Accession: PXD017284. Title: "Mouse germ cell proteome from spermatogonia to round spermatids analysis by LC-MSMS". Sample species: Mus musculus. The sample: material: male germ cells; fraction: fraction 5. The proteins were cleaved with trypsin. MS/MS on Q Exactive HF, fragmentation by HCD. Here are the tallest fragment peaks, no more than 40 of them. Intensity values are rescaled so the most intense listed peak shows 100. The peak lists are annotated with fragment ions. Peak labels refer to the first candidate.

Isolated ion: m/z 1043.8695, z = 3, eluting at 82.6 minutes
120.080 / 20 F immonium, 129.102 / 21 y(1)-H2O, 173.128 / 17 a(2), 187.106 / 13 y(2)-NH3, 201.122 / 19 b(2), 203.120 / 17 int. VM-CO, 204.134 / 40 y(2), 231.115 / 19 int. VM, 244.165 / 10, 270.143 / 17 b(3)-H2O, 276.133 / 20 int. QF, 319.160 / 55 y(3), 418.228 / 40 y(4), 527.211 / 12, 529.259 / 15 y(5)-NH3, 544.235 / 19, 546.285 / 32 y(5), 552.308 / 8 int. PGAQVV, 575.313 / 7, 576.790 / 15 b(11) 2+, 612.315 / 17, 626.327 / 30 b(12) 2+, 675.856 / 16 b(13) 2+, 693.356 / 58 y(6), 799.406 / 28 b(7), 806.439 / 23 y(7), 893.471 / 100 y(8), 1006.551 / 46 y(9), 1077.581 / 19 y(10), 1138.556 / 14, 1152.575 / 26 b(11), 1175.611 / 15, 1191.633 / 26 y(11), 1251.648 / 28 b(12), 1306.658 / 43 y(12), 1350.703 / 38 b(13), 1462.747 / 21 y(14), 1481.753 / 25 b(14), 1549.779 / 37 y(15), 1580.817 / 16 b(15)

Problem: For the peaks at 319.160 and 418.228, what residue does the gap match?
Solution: A residue mass of 99.068, that of valine (V), matches the observed gap of 99.068.

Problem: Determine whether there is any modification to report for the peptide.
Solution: No, none to report.

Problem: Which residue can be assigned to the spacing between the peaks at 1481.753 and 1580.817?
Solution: It works out to 99.064, which fits valine (V) (residue mass 99.068).

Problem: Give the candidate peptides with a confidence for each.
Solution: ISSVQFHPGAQVVMVSGVDNAISLFQVDGK
Probability: 99%

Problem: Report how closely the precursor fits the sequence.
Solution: Theory gives m/z 1043.8728; the error is then -3.1 ppm.

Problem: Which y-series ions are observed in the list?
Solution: y2, y3, y4, y5, y6, y7, y8, y9, y10, y11, y12, y14 and y15.

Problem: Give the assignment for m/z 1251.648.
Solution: m/z 1251.648, ion b(12), the first 12 residues (ISSVQFHPGAQV), charge 1+.

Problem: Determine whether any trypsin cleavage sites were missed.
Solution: It has none.